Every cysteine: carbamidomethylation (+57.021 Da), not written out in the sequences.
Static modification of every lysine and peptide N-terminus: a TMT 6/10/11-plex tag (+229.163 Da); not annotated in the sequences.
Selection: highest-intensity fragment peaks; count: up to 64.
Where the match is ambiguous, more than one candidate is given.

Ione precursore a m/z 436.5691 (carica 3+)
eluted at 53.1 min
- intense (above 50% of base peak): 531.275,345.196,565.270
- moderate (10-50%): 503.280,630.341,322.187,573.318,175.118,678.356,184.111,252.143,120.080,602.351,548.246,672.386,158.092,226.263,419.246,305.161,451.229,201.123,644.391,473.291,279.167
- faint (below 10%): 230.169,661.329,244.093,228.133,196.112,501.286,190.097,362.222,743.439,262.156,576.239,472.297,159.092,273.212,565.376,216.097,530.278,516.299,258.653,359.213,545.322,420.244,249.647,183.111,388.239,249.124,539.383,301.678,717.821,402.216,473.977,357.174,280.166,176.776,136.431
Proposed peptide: DWVLNEFR 0.99
Protein: Probable ATP-dependent RNA helicase DDX17 (DDX17, Q92841)
Residues: 458-465
Protein's organism: Homo sapiens
Fragment annotation:
F immonium: 120.080
y1-17: 158.092
W immonium: 159.092
y1: 175.118
internal NE-28: 216.097
internal LN: 228.133
tag ion: 230.169
internal NE: 244.093
y2-17: 305.161
y2: 322.187
b1: 345.196
internal LNE: 357.174
y3: 451.229
a2: 503.280
b2: 531.275
y4-17: 548.246
y4: 565.270
a3: 602.351
b3: 630.341
y5-17: 661.329
y5: 678.356

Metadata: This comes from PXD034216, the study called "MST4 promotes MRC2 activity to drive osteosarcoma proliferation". Organism: Homo sapiens. Sample details: strain: SaOS-2; material: osteosarcoma cells; tmt mix: MST4 overexpression and empty vector control, three replicates each. Enzyme: trypsin. Instrument and fragmentation method: Orbitrap Fusion, HCD.